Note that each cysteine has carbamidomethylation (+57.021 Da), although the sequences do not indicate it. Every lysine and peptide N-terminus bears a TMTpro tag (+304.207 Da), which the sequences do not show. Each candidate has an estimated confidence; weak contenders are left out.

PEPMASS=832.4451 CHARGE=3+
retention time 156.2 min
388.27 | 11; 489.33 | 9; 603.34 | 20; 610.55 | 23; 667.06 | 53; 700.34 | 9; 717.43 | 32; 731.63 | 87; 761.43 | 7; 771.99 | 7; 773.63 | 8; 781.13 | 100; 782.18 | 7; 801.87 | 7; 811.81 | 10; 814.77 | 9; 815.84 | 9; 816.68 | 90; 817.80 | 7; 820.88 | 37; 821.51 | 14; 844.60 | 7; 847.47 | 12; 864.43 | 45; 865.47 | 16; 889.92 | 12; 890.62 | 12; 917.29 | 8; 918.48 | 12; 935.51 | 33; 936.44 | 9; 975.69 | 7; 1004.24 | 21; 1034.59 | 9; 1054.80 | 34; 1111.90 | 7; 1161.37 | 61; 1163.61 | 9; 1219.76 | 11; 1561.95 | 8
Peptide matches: {"LLLEAMDELEVAFNNTNVR": 0.99}
Modified residues: only the fixed ones | Theoretical neutral mass: 2494.3062 Da | Precursor mass error: +2.9 ppm | Explained intensity: 85% | Backbone bonds with an ion: 14 of 18 | Species: Homo sapiens | Neutral mass: 2494.313 Da
Peak identities: 388.27 is y3 | 489.33 is y4 | 603.34 is y5 | 610.55 is b8++ | 667.06 is b9++ | 700.34 is y6-NH3 | 717.43 is y6 | 731.63 is b10++ | 771.99 is b11-H2O++ | 773.63 is b4 | 781.13 is b11++ | 816.68 is b12++ | 844.60 is b5 | 847.47 is y7-NH3 | 864.43 is y7 | 865.47 is y7 13C | 889.92 is b13++ | 918.48 is y8-NH3 | 935.51 is y8 | 936.44 is y8 13C | 975.69 is b6 | 1004.24 is b15++ | 1034.59 is y9 | 1054.80 is b16++ | 1111.90 is b17++ | 1161.37 is b18++ | 1163.61 is y10 | 1219.76 is b8

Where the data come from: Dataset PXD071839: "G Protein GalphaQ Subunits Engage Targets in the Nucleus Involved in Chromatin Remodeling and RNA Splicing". Sample organism: Homo sapiens. The sample: strain: HEK293A; material: cells; extract: streptavidin pulldown of biotinylated proteins; multiplexed conditions: Galphaq(Q209L)-TurboID, Galphaq(wild type)-TurboID, TurboID-CaaX control. The digest was prepared with trypsin. Instrument: Orbitrap Fusion; fragmentation: CID. Fragment masses are of low resolution, good to about 0.5 m/z.